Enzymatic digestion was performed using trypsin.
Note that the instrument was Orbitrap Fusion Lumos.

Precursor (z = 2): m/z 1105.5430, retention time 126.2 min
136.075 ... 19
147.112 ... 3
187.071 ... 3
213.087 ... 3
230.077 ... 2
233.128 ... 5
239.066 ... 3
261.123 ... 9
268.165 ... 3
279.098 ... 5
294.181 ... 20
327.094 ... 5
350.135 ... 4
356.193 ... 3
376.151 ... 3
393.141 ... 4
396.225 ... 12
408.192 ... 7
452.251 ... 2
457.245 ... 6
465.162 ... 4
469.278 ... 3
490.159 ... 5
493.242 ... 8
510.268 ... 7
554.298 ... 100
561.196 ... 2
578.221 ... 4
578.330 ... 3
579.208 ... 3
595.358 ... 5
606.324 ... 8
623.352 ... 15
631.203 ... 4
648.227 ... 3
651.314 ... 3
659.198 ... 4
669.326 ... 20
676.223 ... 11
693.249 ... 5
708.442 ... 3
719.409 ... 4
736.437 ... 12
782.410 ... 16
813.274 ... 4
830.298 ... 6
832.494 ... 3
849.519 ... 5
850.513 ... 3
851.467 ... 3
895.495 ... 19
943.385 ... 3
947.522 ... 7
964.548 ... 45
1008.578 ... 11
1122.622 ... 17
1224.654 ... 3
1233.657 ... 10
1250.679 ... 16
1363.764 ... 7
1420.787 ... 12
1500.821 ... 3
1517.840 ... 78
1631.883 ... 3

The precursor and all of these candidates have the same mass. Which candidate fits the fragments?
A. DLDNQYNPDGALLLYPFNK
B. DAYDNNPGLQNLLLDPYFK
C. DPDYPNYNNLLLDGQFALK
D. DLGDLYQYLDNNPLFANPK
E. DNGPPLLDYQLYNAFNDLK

Best fit: B
Matching b and y ions: 2 for A, 19 for B, 2 for C, 1 for D and 2 for E.

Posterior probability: 0.99
Peak assignments: [(147.112, "y1"), (294.181, "y2"), (457.245, "y3"), (554.298, "y4"), (669.326, "y5"), (782.410, "y6"), (895.495, "y7"), (1008.578, "y8"), (1122.622, "y9"), (1250.679, "y10"), (1363.764, "y11"), (1420.787, "y12"), (1517.840, "y13"), (1631.883, "y14"), (187.071, "b2"), (350.135, "b3"), (465.162, "b4"), (579.208, "b5"), (693.249, "b6"), (651.314, "y5-H2O"), (1233.657, "y10-NH3"), (1500.821, "y13-NH3"), (561.196, "b5-H2O"), (676.223, "b6-NH3"), (830.298, "b8-NH3"), (943.385, "b9-NH3"), (213.087, "int(DP)"), (230.077, "int(DN)"), (233.128, "int(PY-CO)"), (261.123, "int(PY)"), (268.165, "int(PGL)"), (279.098, "int(YD)"), (356.193, "int(LQN)"), (376.151, "int(DPY)"), (393.141, "int(YDN)"), (396.225, "int(PGLQ)"), (408.192, "int(PYF)"), (469.278, "int(LQNL)"), (510.268, "int(PGLQN)"), (623.352, "int(PGLQNL)"), (136.075, "immonium Y")]